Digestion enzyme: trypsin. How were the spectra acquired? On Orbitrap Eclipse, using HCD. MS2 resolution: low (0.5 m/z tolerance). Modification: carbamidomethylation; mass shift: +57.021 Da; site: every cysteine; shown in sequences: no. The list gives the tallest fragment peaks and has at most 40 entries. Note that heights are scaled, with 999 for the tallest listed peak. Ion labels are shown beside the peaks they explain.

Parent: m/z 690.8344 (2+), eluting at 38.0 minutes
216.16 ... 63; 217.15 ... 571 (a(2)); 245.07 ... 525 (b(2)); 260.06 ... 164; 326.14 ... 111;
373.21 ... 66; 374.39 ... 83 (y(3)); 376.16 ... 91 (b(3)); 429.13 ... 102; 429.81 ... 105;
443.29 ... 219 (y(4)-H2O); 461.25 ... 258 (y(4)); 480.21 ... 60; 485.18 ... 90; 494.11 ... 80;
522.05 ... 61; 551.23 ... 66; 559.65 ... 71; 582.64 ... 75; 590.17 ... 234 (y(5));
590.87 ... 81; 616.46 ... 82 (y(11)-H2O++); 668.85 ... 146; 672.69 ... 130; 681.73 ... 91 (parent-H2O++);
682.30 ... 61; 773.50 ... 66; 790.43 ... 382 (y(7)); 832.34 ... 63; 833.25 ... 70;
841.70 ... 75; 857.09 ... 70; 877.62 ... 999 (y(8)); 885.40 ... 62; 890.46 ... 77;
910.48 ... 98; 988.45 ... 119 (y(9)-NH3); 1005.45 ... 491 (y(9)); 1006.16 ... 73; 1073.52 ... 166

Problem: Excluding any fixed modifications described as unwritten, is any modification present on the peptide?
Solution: No, none.

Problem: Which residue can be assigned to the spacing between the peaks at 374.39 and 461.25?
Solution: Peak-to-peak difference 86.86; matches serine (S), residue mass 87.03.

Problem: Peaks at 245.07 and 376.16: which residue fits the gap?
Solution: The gap is 131.09, which matches methionine (M), residue mass 131.04.

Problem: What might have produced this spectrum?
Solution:
- MLMQSTVESAQR (0.99)

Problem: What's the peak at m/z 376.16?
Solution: m/z 376.16 = b(3); the first 3 residues (MLM), charge 1+.

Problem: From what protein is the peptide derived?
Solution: C-1-tetrahydrofolate synthase, cytoplasmic (Mthfd1, Q922D8), residues 282 to 293.

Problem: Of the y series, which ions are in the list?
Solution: y3, y4, y5, y7, y8 and y9.